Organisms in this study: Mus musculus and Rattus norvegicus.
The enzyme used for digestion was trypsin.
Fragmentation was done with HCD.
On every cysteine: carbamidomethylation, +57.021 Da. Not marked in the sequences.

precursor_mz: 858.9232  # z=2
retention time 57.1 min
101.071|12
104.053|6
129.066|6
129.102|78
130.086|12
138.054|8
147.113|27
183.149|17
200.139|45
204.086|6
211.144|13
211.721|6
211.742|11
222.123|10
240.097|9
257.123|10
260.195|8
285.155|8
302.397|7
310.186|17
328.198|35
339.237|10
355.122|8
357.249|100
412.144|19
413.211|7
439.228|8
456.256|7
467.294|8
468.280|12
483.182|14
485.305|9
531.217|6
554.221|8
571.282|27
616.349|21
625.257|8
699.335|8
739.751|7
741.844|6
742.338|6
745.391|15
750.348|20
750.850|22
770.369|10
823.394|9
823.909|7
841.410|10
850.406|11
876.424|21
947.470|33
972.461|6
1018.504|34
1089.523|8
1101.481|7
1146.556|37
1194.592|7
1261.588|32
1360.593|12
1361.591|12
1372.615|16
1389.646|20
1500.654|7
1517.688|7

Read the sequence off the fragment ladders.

A precursor at m/z 858.9232 with charge 2+ means a neutral mass of 1715.832 Da.

The y ladder begins at 19.018 (water plus a proton) and is read from the C-terminus:
y1 147.113: +128.095 = K
y2 260.195: +113.082 = L/I
y3 357.249: +97.054 = P
y4 485.305: +128.056 = Q
y5 616.349: +131.044 = M
y6 745.391: +129.042 = E
y7 876.424: +131.033 = M
y8 947.470: +71.046 = A
y9 1018.504: +71.034 = A
y10 1089.523: +71.019 = A
y11 1146.556: +57.033 = G
y12 1261.588: +115.032 = D
y13 1389.646: +128.058 = Q
y14 1517.688: +128.042 = Q
Intact peptide (MH+) less the final y ion: 199.15 = possibly A + K

Start at 1.007 (a proton) and follow the b series from the N-terminus:
b2 200.139: +199.132 = possibly A + K
b3 328.198: +128.059 = Q
b4 456.256: +128.058 = Q
b5 571.282: +115.026 = D
b(n) 699.335: +128.053 = possibly Q, or A + G
b(n) 770.369: +71.034 = A
b(n) 841.410: +71.041 = A
b(n) 972.461: +131.051 = M
b(n) 1360.593: +388.132 = a gap, left open
From the final b ion to the full peptide (MH+, water subtracted): 338.24 = a gap, left open

From these steps alone: [199.132]QQDGAAAMEMQPLK. L is written for L/I.

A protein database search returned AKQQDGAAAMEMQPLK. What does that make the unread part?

The gap of 199.132 is AK, calculated 199.132.
Peptide mass: 1715.833 Da (calculated).

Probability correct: 99%
Labelled peaks: imm(Q) 101.071, imm(M) 104.053, GA internal 129.066, y1-H2O 129.102, y1-NH3 130.086, y1 147.113, PL-CO internal 183.149, b2 200.139, PL internal 211.144, QQ internal 257.123, y2 260.195, b3-H2O 310.186, b3 328.198, y3-H2O 339.237, y3 357.249, b4-NH3 439.228, b4 456.256, y4-H2O 467.294, y4-NH3 468.280, y4 485.305, b5 571.282, y5 616.349, b7 699.335, y6 745.391, y14-H2O^2 750.348, y14-NH3^2 750.850, b8 770.369, y15^2 823.394, y15^2 isotope 823.909, b9 841.410, p-NH3^2 850.406, y7 876.424, y8 947.470, b10 972.461, y9 1018.504, y10 1089.523, b11 1101.481, y11 1146.556, y12 1261.588, b13 1360.593, b13 isotope 1361.591, y13-NH3 1372.615, y13 1389.646, y14-NH3 1500.654, y14 1517.688